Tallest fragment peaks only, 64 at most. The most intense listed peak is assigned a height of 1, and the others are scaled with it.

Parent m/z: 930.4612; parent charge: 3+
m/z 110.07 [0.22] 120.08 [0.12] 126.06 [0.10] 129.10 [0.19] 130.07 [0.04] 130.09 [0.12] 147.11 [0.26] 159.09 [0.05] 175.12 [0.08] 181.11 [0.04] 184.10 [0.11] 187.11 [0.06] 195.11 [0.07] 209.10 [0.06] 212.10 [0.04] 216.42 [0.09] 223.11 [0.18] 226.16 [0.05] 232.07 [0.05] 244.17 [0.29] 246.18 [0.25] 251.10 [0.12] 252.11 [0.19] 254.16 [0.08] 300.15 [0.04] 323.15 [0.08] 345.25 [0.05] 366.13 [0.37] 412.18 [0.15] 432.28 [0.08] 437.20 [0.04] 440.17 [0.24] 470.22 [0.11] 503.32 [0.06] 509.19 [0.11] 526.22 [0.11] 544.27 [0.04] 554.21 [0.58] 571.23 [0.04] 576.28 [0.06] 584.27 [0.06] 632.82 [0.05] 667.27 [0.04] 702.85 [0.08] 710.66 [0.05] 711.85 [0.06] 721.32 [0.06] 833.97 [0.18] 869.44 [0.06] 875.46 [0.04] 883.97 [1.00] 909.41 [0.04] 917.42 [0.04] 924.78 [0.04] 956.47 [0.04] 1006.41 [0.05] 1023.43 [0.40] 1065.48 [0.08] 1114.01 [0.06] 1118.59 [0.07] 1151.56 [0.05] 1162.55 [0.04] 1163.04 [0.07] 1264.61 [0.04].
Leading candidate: AC[Carbamidomethyl]AHNPTGVDPRPEQWK[Succinyl]EIASVVK
Conf.: 40%
Observed mass: 2788.362 Da
Peak labels: y1 147.11, y2 246.18, y3 345.25, y4 432.28, y5 503.32, y14++ 883.97, y19++ 1118.59, b2 232.07, b4 440.17, b5 554.21, b10 1023.43, y1-H2O 129.10, y1-NH3 130.09, y14-NH3++ 875.46, b10-NH3 1006.41, a4 412.18, a5 526.22, precursor-NH3+++ 924.78, internal AH-CO 181.11, internal SV 187.11, internal AH 209.10, internal NP 212.10, internal HN 252.11, internal PR 254.16, internal AHN 323.15, internal PTGVD 470.22, immonium H 110.07, immonium W 159.09

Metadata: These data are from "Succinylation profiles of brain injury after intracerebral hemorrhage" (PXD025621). Derived from Mus musculus. Brain tissue lysed in urea buffer with nicotinamide and trichostatin A, trypsin-digested, succinyllysine peptides enriched with antibody beads, C18 ZipTip desalting; EASY-nLC 1200 reverse-phase gradient, Q Exactive HF(-X) data-dependent HCD, label-free quantification. Peptides were generated by digestion with trypsin. Fragmentation by HCD; spectra measured on Q Exactive HF.